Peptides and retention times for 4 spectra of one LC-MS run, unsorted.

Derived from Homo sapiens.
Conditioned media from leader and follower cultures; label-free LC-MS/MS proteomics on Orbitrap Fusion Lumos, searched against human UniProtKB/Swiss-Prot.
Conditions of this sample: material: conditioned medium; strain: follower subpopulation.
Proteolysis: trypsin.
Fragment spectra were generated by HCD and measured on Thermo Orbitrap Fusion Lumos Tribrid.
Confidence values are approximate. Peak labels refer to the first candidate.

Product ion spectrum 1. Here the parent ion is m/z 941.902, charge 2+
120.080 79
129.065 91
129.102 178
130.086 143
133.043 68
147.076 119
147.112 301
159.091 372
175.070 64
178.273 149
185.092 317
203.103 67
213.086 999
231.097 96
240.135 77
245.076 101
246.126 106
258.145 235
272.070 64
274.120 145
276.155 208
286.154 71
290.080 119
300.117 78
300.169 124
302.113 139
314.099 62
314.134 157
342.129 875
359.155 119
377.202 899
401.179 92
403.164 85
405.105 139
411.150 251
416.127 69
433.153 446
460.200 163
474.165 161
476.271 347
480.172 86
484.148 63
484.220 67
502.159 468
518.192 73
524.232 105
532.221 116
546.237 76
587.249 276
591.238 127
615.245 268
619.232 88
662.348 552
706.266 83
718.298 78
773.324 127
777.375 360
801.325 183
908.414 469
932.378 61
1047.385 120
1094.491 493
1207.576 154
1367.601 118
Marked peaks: 147.112 is y1, 276.155 is y2, 377.202 is y3, 476.271 is y4, 662.348 is y5, 777.375 is y6, 908.414 is y7, 1094.491 is y8, 1207.576 is y9, 1367.601 is y10, 175.070 is b2, 129.102 is y1-H2O, 130.086 is y1-NH3, 258.145 is y2-H2O, 147.076 is a2, 300.117 is internal SPD, 342.129 is internal PDE, 401.179 is internal DWV, 403.164 is internal EC[Carbamidomethyl]L, 405.105 is internal DEC[Carbamidomethyl], 433.153 is internal WMD, 460.200 is internal C[Carbamidomethyl]LW, 502.159 is internal PDEC[Carbamidomethyl], 518.192 is internal DEC[Carbamidomethyl]L, 532.221 is internal MDWV, 546.237 is internal LWMD, 591.238 is internal C[Carbamidomethyl]LWM, 615.245 is internal PDEC[Carbamidomethyl]L, 619.232 is internal WMDW, 801.325 is internal PDEC[Carbamidomethyl]LW, 133.043 is imm C(cam), 159.091 is imm W
Candidates: {"SSPDEC[Carbamidomethyl]LWMDWVTEK": "99%"}
RT (min): 50.8

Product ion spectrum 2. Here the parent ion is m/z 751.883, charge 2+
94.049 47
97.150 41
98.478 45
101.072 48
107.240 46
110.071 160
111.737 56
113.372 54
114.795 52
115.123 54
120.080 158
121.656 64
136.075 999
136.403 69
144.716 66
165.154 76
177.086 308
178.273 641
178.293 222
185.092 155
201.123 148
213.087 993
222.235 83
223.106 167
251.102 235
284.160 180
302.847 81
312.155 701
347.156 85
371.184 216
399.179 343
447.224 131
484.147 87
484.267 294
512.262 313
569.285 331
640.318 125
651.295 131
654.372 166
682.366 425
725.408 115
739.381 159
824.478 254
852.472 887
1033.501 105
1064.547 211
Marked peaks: 177.086 is y2, 651.295 is y6, 399.179 is b4, 512.262 is b5, 569.285 is b6, 682.366 is b7, 852.472 is b9, 1064.547 is b11, 371.184 is a4, 484.267 is a5, 654.372 is a7, 824.478 is a9, 185.092 is internal PD-CO, 213.087 is internal PD, 223.106 is internal YS-CO, 251.102 is internal YS, 312.155 is internal VPD, 110.071 is imm H, 120.080 is imm F, 136.075 is imm Y
Candidates: {"GFGHIGIAVPDVYSA": "99%"}
RT (min): 46.2

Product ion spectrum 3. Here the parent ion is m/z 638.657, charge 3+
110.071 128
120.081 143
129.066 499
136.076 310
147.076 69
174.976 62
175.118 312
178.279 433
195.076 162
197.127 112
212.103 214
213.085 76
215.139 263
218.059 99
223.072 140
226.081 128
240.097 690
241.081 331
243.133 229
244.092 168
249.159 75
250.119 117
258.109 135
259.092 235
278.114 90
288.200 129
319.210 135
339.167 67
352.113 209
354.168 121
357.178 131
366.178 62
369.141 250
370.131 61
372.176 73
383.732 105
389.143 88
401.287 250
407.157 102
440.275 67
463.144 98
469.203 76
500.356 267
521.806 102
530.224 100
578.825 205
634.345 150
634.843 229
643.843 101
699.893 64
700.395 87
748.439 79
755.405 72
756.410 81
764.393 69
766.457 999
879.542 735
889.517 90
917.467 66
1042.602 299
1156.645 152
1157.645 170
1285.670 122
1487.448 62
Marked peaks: 175.118 is y1, 288.200 is y2, 401.287 is y3, 500.356 is y4, 319.210 is y5²⁺, 766.457 is y6, 383.732 is y6²⁺, 879.542 is y7, 440.275 is y7²⁺, 1042.602 is y8, 521.806 is y8²⁺, 1156.645 is y9, 578.825 is y9²⁺, 699.893 is y11²⁺, 258.109 is b2, 748.439 is y6-H2O, 634.345 is y10-H2O²⁺, 634.843 is y10-NH3²⁺, 755.405 is y12-H2O²⁺, 240.097 is b2-H2O, 241.081 is b2-NH3, 369.141 is b3-H2O, 215.139 is internal EL-CO, 226.081 is internal EN-H2O, 243.133 is internal EL, 244.092 is internal EN, 250.119 is internal NY-CO, 259.092 is internal EE, 278.114 is internal NY, 339.167 is internal LEN-H2O, 354.168 is internal EEL-H2O, 357.178 is internal LEN, 366.178 is internal EHV, 372.176 is internal EEL, 389.143 is internal ENY-H2O, 407.157 is internal ENY, 110.071 is imm H, 136.076 is imm Y, 700.395 is y11²⁺ M+1, 1157.645 is y9 M+1
Candidates: {"EQEELENYIEHVLLR": "99%"}
RT (min): 54.3

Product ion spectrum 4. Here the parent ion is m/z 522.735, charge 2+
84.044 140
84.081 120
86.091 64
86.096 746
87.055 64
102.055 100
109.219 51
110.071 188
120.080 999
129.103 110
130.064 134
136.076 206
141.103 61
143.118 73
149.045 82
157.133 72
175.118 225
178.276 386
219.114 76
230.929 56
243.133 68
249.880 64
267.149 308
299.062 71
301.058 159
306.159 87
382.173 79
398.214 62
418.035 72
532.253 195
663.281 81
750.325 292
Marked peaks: 175.118 is y1, 306.159 is y2, 532.253 is y4, 750.325 is y6, 382.173 is b3, 267.149 is a2, 84.044 is imm E-H2O, 102.055 is imm E, 120.080 is imm F
Candidates: {"FFSMPEMR": "98%"}
RT (min): 32.9